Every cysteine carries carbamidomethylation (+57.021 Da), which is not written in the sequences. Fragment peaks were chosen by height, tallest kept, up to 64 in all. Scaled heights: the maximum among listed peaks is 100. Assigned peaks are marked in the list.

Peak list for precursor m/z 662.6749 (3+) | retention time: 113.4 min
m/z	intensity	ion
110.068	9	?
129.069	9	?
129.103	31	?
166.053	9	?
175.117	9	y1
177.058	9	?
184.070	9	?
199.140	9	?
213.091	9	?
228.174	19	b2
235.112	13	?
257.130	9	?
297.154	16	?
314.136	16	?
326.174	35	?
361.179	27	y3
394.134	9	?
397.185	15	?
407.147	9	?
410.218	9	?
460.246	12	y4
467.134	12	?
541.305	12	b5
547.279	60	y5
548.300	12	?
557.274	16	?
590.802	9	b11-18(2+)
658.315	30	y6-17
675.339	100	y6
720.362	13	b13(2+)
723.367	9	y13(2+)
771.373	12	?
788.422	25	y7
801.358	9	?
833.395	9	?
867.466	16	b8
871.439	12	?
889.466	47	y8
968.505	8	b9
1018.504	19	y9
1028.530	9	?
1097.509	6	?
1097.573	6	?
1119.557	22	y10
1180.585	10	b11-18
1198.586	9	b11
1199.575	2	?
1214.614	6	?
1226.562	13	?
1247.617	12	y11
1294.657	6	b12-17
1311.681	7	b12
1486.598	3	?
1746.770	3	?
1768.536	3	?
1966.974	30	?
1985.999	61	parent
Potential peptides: {"KVPSEPTQTETLQSVGER": "99%"}
Modified residues: none
Elemental formula: C83H140N24O32
Monoisotopic mass: 1985.0065 Da
Backbone bonds with an ion: 12 of 17
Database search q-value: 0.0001
Measured neutral mass: 1985.003 Da
Residues the ladder does not order: K1-V2, P3-E5, P6-T7, G16-E17

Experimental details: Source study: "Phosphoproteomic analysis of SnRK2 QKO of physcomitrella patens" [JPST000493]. The study looks for phosphoproteins that act downstream of SnRK2 protein kinases in abscisic acid (ABA) signalling in the moss Physcomitrella patens. Phosphoproteomes of a SnRK2 quadruple knockout mutant were measured by label-free LC-MS/MS, presumably alongside wild type. The proteins underwent trypsin digestion. The instrument was TripleTOF 5600.